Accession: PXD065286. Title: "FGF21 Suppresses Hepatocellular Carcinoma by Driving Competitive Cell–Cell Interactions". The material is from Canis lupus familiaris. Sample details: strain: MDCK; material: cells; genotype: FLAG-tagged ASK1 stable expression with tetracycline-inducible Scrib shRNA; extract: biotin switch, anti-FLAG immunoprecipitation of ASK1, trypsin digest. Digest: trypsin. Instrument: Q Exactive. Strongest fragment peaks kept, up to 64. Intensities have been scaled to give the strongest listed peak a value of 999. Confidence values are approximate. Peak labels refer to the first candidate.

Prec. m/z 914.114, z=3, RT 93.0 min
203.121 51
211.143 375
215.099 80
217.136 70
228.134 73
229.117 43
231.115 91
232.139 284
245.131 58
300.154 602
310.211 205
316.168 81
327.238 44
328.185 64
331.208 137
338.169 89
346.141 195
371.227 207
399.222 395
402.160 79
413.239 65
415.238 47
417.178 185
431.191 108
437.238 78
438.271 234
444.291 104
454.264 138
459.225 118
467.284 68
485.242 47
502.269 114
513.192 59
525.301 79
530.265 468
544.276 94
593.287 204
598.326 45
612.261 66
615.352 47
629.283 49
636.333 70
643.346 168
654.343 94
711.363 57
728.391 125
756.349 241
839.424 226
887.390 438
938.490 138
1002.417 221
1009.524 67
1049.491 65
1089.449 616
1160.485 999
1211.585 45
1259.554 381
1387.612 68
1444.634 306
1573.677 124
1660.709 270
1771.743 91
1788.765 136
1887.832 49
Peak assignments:
ion	m/z
internal VM-CO	203.12
internal IP	211.14
internal MI-CO	217.14
internal VQ	228.13
internal LD	229.12
internal VM	231.12
y_2	232.14
internal MI	245.13
b_3	300.15
internal PLV	310.21
internal LDV	328.19
y_3	331.21
internal DVM	346.14
a_4	371.23
b_4	399.22
internal QSEG	402.16
internal PLVQ	438.27
y_4	444.29
internal LDVM	459.23
a_5	502.27
internal PLVQS	525.30
b_5	530.27
y_5	593.29
a_6	615.35
b_6	643.35
internal PLVQSE	654.34
y_6	756.35
y_7	887.39
y_8	1002.42
y_19²⁺	1049.49
y_9	1089.45
y_10	1160.49
y_11	1259.55
y_12	1387.61
y_13	1444.63
y_14	1573.68
y_15	1660.71
y_16-NH3	1771.74
y_16	1788.77
y_17	1887.83
Shortlist: {"ALDVMIPLVQSEGQVASDMYC[+45.9877]LVGR": "90%"}
Protein's organism: Canis lupus | Neutral mass: 2739.320 Da